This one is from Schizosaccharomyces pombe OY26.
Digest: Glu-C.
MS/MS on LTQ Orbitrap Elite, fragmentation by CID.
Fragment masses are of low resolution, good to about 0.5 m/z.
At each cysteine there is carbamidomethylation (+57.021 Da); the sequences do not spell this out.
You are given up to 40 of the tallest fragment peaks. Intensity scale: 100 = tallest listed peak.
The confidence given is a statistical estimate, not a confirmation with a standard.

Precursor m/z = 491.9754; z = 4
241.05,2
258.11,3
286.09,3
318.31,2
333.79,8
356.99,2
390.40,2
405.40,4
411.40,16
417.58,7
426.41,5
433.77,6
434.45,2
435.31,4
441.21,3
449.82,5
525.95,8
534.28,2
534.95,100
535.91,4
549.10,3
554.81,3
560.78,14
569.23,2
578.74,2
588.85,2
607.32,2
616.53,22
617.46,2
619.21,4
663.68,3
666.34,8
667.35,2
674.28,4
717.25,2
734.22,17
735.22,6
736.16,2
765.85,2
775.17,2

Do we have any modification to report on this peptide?
No, none.

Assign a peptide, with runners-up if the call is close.
WVMSDDYDSSIPKHRE (high)

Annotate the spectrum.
[(534.95, "y9++"), (616.53, "y10++"), (734.22, "b6"), (411.40, "y10+++"), (560.78, "y14+++"), (525.95, "y9-H2O++"), (333.79, "y5++"), (666.34, "y5"), (735.22, "b6 isotope"), (433.77, "y7++"), (619.21, "b5"), (258.11, "a2"), (441.21, "y3"), (667.35, "y5 isotope")]

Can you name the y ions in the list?
y3, y5, y7, y9, y10 and y14.

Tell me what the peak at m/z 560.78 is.
m/z 560.78 represents y14+++, namely the last 14 residues (MSDDYDSSIPKHRE), charge 3+.

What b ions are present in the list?
b5 and b6.

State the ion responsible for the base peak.
Peak m/z 534.95 -> y9++: the last 9 residues (DSSIPKHRE), charge 2+.